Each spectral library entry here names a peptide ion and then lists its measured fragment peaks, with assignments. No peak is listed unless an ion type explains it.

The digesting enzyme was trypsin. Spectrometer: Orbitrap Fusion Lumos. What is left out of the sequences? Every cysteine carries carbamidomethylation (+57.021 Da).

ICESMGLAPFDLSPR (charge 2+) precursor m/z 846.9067
102.0545=0.03 = immonium E / 104.0524=0.02 = immonium M /
133.0428=0.06 = immonium C(cam) / 175.1186=0.04 = y1 /
191.0843=0.01 = internal-SM-CO / 217.1327=0.01 = internal-PF-CO /
219.0797=0.02 = internal-SM / 242.1490=0.02 = internal-GLA /
245.1281=0.01 = internal-PF / 246.1269=0.06 = a2 /
255.1445=0.08 = y2-NH3 / 262.0867=0.03 = internal-CE-CO /
272.1714=0.12 = y2 / 274.1215=0.28 = b2 /
276.1012=0.03 = internal-SMG / 290.0798=0.17 = internal-CE /
302.1503=0.01 = internal-MGL / 342.1776=0.04 = y3-NH3 /
359.1012=0.12 = internal-CES-H2O / 359.2035=0.11 = y3 /
360.1546=0.09 = internal-PFD / 377.1115=0.18 = internal-CES /
389.1844=0.01 = internal-SMGL / 403.1641=0.09 = b3 /
454.2778=0.02 = y4-H2O / 472.2877=0.49 = y4 /
508.1512=0.02 = internal-CESM / 560.2711=0.05 = internal-PFDLS /
587.3169=0.06 = y5 / 650.2640=0.03 = a6 /
660.2464=0.03 = b6-H2O / 678.2590=0.02 = b6 /
734.3839=0.03 = y6 / 813.4241=0.02 = y7-H2O /
814.4161=0.04 = y7-NH3 / 831.4348=1.00 = y7 /
884.4615=0.01 = y8-H2O / 902.4720=0.71 = y8 /
1015.5554=0.19 = y9 / 1072.5765=0.79 = y10 /
1203.6176=0.23 = y11 / 1272.6292=0.01 = y12-H2O /
1290.6486=0.36 = y12 / 1401.6809=0.02 = y13-H2O /
1402.6656=0.02 = y13-NH3 / 1419.6881=0.23 = y13
Chance of being right: 0.99

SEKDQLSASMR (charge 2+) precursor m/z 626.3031
129.1124=0.02 = immonium R / 158.0912=0.01 = y1-NH3 /
175.1187=0.09 = y1 / 189.0867=0.15 = a2 /
217.0816=0.08 = b2 / 240.1335=0.10 = internal-EK-H2O /
244.0936=0.03 = internal-DQ / 244.1278=0.04 = internal-KD /
258.1428=0.01 = internal-EK / 289.1317=0.02 = y2-NH3 /
306.1577=0.02 = y2 / 327.1649=0.04 = b3-H2O /
345.1760=0.02 = b3 / 357.1766=0.02 = internal-DQL /
372.1855=0.02 = internal-KDQ / 376.1630=0.02 = y3-NH3 /
393.1900=0.06 = y3 / 442.1926=0.07 = b4-H2O /
447.2037=0.01 = y4-NH3 / 460.2032=0.16 = b4 /
464.2276=0.11 = y4 / 533.2499=0.01 = y5-H2O /
534.2366=0.02 = y5-NH3 / 551.2590=0.54 = y5 /
571.2352=0.02 = b5-NH3 / 588.2617=0.06 = b5 /
664.3430=0.42 = y6 / 673.3480=0.02 = a6 /
701.3469=0.03 = b6 / 774.3964=0.03 = y7-H2O /
775.3756=0.14 = y7-NH3 / 792.4016=0.55 = y7 /
889.4194=0.03 = y8-H2O / 890.4064=0.06 = y8-NH3 /
907.4276=1.00 = y8 / 1018.4999=0.15 = y9-NH3 /
1035.5231=0.82 = y9 / 1146.5546=0.03 = y10-H2O /
1164.5568=0.04 = y10 / 1251.5931=0.39 = parent
Chance of being right: 0.99

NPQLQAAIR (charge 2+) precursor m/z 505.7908
101.0710=0.10 = immonium Q / 158.0920=0.02 = y1-NH3 /
175.1187=0.20 = y1 / 184.1074=0.06 = a2 /
195.0763=0.10 = b2-NH3 / 198.1243=0.02 = internal-PQ-CO /
212.1029=0.03 = b2 / 226.1186=0.14 = internal-PQ /
242.1497=0.03 = internal-QL / 288.2024=0.08 = y2 /
323.1332=0.17 = b3-NH3 / 339.2018=0.05 = internal-PQL /
340.1620=0.12 = b3 / 359.2395=0.13 = y3 /
430.2762=0.41 = y4 / 436.2209=0.02 = b4-NH3 /
453.2460=0.03 = b4 / 496.7836=0.04 = parent-H2O(2+) /
497.2742=0.03 = parent-NH3(2+) / 541.3086=0.09 = y5-NH3 /
558.3357=0.51 = y5 / 671.4184=1.00 = y6 /
782.4510=0.14 = y7-NH3 / 799.4778=0.36 = y7 /
879.5074=0.13 = y8-NH3 / 896.5285=0.47 = y8
Chance of being right: 0.99

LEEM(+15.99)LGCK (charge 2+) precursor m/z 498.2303
102.0547=0.09 = immonium E / 129.1020=0.38 = y1-H2O /
130.0857=0.06 = y1-NH3 / 147.1125=0.17 = y1 /
215.1385=1.00 = a2 / 243.1335=0.47 = b2 /
307.1425=0.23 = y2 / 364.1629=0.52 = y3 /
372.1720=0.09 = b3 / 477.2485=0.40 = y4 /
560.2837=0.12 = y5-CH4SO / 624.2836=0.25 = y5 /
689.3268=0.66 = y6-CH4SO / 735.3213=0.18 = y6-H2O /
753.3281=0.83 = y6 / 818.3677=0.47 = y7-CH4SO /
864.3581=0.19 = y7-H2O / 882.3673=0.77 = y7
Chance of being right: 0.99